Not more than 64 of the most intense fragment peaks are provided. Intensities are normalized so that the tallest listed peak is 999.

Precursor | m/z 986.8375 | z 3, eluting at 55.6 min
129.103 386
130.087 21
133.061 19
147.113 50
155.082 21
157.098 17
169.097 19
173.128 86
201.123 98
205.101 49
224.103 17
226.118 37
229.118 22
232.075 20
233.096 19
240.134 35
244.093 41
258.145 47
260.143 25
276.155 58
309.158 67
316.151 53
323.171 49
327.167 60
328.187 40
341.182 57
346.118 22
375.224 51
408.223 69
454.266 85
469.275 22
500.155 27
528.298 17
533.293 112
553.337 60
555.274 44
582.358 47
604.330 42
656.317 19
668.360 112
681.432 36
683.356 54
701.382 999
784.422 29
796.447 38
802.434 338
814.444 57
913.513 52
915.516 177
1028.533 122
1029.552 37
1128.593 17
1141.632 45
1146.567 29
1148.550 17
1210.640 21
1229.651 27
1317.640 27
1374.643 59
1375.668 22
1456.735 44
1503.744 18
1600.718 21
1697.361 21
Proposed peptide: TMKPGSVIVDISIDQGGNC[+57.0215]ALTPAGTVEK
Est. probability: 0.99
Not ruled out: nothing close
PTMs: carbamidomethylation on C19; Molecular formula: C125H212N34O44S2; Monoisotopic mass: 2957.4838 Da; Mass error: +2.3 ppm; Share of listed intensity explained: 83%; Cleavages seen: 16 of 28; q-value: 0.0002; Measured neutral mass: 2957.491 Da; Residues the ladder does not order: T1-M2, K3-I8, S12-Q15, G17-N18, C19-A20, G25-T26
Peak identities:
* 147.113 = y1
* 276.155 = y2
* 375.224 = y3
* 533.293 = y5
* 604.330 = y6
* 701.382 = y7
* 802.434 = y8
* 915.516 = y9
* 1146.567 = y11
* 1317.640 = y13
* 1374.643 = y14
* 233.096 = b2
* 814.444 = b8
* 913.513 = b9
* 1028.533 = b10
* 1141.632 = b11
* 129.103 = y1-H2O
* 130.087 = y1-NH3
* 258.145 = y2-H2O
* 784.422 = y8-H2O
* 1128.593 = y11-H2O
* 1600.718 = y16-NH3
* 683.356 = b7-H2O
* 796.447 = b8-H2O
* 1210.640 = b12-H2O
* 205.101 = a2
* 155.082 = int PG
* 169.097 = int PA
* 173.128 = int IS-CO
* 201.123 = int IS
* 226.118 = int PAG
* 229.118 = int DI
* 232.075 = int C[+57.0215]A
* 244.093 = int DQ
* 260.143 = int MK
* 316.151 = int DIS
* 327.167 = int TPAG
* 328.187 = int IVD
* 341.182 = int PGSV
* 346.118 = int NC[+57.0215]A
* 454.266 = int PGSVI
* 553.337 = int PGSVIV
* 555.274 = int PAGTVE

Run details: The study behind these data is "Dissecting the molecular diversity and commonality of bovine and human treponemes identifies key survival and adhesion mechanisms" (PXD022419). Conditions of this sample: organism: Treponema pedis; material: cell pellet. Digest: trypsin. Measurements were performed with Q Exactive as the instrument.